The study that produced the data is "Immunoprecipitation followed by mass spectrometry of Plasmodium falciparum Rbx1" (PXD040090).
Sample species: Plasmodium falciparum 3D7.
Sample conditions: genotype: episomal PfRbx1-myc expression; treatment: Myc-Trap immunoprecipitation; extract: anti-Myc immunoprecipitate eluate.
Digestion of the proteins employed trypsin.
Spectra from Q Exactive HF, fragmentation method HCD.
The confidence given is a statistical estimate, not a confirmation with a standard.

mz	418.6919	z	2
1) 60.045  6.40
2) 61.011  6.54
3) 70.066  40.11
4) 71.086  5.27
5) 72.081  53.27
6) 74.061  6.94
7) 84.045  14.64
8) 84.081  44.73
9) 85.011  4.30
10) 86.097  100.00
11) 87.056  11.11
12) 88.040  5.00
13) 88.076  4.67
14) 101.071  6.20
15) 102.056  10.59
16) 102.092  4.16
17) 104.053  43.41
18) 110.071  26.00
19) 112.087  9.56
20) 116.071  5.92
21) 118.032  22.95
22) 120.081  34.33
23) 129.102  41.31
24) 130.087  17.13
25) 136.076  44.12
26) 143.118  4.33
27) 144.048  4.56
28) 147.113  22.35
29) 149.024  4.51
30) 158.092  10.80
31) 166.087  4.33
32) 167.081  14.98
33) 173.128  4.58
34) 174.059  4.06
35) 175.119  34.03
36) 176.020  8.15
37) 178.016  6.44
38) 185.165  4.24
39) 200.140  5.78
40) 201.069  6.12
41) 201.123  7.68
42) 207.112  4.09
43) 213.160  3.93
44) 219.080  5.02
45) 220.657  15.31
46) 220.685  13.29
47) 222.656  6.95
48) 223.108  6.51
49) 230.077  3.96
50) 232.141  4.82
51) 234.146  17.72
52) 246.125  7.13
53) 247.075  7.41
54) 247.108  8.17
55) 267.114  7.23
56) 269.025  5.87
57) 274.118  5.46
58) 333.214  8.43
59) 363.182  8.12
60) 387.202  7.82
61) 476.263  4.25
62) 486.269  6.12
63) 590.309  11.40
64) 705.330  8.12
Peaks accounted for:
- y1, 175.119
- y2, 232.141
- y3, 363.182
- y4, 476.263
- y5, 590.309
- y6, 705.330
- b2, 247.075
- y1-NH3, 158.092
- a2, 219.080
- imm L/I, 86.097
- imm N, 87.056
- imm D, 88.040
- imm M, 104.053
- imm R-NH3, 112.087
Call: MDNLMGR (prob. 0.99)
Formula: C32H57N11O11S2
Theoretical neutral mass: 835.3680 Da
Precursor error: +1.4 ppm
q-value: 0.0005
Measured neutral mass: 835.369 Da